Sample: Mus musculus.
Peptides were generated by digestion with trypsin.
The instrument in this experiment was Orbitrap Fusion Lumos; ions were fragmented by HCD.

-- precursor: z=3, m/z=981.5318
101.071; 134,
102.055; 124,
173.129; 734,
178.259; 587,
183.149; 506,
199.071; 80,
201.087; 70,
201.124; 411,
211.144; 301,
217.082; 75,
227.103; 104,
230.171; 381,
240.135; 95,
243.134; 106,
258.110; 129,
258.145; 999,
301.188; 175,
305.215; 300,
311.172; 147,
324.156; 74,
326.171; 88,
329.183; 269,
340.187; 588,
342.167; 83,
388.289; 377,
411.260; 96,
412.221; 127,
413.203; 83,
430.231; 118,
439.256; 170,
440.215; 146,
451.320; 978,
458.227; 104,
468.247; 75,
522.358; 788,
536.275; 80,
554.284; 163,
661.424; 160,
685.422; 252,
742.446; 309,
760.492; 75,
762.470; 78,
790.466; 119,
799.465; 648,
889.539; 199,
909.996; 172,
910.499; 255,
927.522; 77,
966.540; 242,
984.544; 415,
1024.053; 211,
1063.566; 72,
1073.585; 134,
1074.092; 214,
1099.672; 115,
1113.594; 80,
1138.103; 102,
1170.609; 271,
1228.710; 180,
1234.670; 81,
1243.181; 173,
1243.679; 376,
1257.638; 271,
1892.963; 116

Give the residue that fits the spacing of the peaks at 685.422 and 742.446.
With a residue mass of 57.021, glycine (G) matches the gap of 57.024.

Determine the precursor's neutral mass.
Neutral mass = 3 × (m/z − 1.00728) = 2941.574 Da.

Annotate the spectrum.
y1 at 451.320; y2 at 522.358; y3 at 685.422; y4 at 742.446; y5 at 799.465; y6 at 927.522; y7 at 984.544; y8 at 1113.594; y9 at 1170.609; y10 at 1257.638; y12++ at 909.996; y13++ at 966.540; y14++ at 1024.053; y15++ at 1073.585; y16++ at 1138.103; y18++ at 1243.181; b2 at 201.124; b3 at 258.145; b4 at 329.183; b5 at 458.227; y6-NH3 at 910.499; y18-NH3++ at 1234.670; b3-H2O at 240.135; b4-H2O at 311.172; b5-H2O at 440.215; a2 at 173.129; a4 at 301.188; a5 at 430.231; int(PL-CO) at 183.149; int(ES-H2O) at 199.071; int(AE) at 201.087; int(PL) at 211.144; int(ES) at 217.082; int(EP) at 227.103; int(LE) at 243.134; int(GAE) at 258.110; int(EPL) at 340.187; int(PLEV) at 439.256; int(PLEVD) at 554.284; int(DLK(+304.21)) at 661.424; int(VDLK(+304.21)) at 760.492; int(LK(+304.21)ES) at 762.470; int(DLK(+304.21)E) at 790.466; Q immonium at 101.071; E immonium at 102.055; tag ion at 305.215; y15++ isotope at 1074.092; y18++ isotope at 1243.679

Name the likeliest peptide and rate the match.
SLGAEPLEVDLK(+304.21)ESGEGQGGYAK(+304.21)
Match probability: 99%
Other possibilities: none found

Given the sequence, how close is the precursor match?
Expected m/z 981.5249; deviation +7.0 ppm.

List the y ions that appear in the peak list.
y1, y2, y3, y4, y5, y6, y7, y8, y9, y10, y12, y13, y14, y15, y16 and y18.

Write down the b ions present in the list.
b2, b3, b4 and b5.

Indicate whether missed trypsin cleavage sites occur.
1 missed: after K12.